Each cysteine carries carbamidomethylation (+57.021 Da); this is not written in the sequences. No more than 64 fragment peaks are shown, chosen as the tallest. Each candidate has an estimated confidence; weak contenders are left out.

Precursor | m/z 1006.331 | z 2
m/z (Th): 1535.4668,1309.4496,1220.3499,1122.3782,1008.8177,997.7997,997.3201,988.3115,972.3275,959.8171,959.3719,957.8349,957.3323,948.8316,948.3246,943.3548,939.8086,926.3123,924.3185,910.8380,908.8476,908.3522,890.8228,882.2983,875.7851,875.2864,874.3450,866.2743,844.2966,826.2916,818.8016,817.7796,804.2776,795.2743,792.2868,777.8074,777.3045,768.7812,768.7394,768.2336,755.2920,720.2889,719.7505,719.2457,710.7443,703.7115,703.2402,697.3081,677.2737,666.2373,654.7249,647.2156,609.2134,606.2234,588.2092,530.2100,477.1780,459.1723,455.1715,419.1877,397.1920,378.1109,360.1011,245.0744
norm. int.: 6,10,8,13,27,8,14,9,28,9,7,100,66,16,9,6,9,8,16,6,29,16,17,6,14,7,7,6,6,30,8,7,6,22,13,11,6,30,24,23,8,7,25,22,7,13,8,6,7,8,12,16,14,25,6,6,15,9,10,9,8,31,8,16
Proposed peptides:
* RGGGS[Phospho]GGGEES[Phospho]EGEEVDED | 0.99
Elemental formula: C69H108N22O44P2 | Monoisotopic mass: 2010.6365 Da | Intensity explained: 66% | From protein: Transcriptional regulator protein Pur-beta (PURB, Q96QR8) | Protein positions: 294-312 | Species: Homo sapiens | Measured neutral mass: 2010.647 Da
Interpreted peaks:
* 245.07 = y2-H2O
* 360.10 = y3-H2O
* 378.11 = y3
* 397.19 = b5-H3PO4
* 459.17 = y4-H2O
* 477.18 = y4
* 588.21 = y5-H2O
* 606.22 = y5
* 609.21 = b7
* 654.72 = b14-H3PO4++
* 666.24 = b8
* 697.31 = b9-H3PO4
* 703.71 = b14++
* 719.25 = b15-H3PO4++
* 719.75 = b15-H3PO4++ isotope
* 768.23 = b15++
* 768.74 = b15++ isotope
* 768.78 = b16-H3PO4++
* 792.29 = y7
* 795.27 = b9
* 817.78 = b16++
* 826.29 = b17-H3PO4++
* 866.27 = b17-H2O++
* 875.29 = b17++
* 890.82 = b18-H3PO4++
* 924.32 = b10
* 939.81 = b18++
* 957.33 = precursor-H3PO4++
* 957.83 = precursor-H3PO4++ isotope
* 997.32 = precursor-H2O++
* 997.80 = precursor-NH3++
* 1122.38 = b12-H3PO4
* 1220.35 = b12
* 1535.47 = b15

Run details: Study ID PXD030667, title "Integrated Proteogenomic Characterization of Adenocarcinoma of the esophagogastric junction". Source species: Homo sapiens. Cleavage enzyme: trypsin. The peptides were measured on autoflex.